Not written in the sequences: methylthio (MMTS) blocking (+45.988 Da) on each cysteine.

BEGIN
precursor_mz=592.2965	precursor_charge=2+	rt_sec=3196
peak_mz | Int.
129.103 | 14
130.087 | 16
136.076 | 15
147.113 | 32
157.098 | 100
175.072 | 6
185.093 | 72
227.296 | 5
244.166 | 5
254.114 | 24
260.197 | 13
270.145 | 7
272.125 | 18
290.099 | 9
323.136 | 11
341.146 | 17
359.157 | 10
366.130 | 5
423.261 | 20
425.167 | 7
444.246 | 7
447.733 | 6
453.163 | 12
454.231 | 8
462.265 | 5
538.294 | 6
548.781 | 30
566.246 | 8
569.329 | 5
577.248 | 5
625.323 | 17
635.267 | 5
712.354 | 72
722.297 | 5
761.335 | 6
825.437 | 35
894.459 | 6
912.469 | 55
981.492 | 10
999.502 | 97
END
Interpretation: SPSSLSSDYIK
Confidence: 0.99
Next best: none in contention
Modified residues: none | Chemical formula: C51H82N12O20 | Calculated mass: 1182.5768 Da | Matched intensity: 90% | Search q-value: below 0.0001 | Measured neutral mass: 1182.578 Da | Order not fixed by the main ion series: S7-D8
Peak assignments:
129.103	y1-H2O
130.087	y1-NH3
136.076	imm. Y
147.113	y1
157.098	a2
175.072	int SS
185.093	b2
254.114	b3-H2O
260.197	y2
272.125	b3
290.099	int SSD
341.146	b4-H2O
359.157	b4
366.130	int SDY
423.261	y3
447.733	y8-H2O 2+
453.163	int SSDY
454.231	b5-H2O
548.781	y10 2+
625.323	y5
712.354	y6
761.335	b8
825.437	y7
894.459	y8-H2O
912.469	y8
981.492	y9-H2O
999.502	y9

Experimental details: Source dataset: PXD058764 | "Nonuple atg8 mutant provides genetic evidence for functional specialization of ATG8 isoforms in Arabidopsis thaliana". The sample was prepared from Arabidopsis thaliana. The sample: strain: Col-0; material: seedlings, 7-day-old; extract: streptavidin pull-down of biotinylated proteins, on-bead trypsin digest. Cleavage enzyme: trypsin. Peptides were fragmented with HCD and the spectra were recorded on Orbitrap Exploris 480.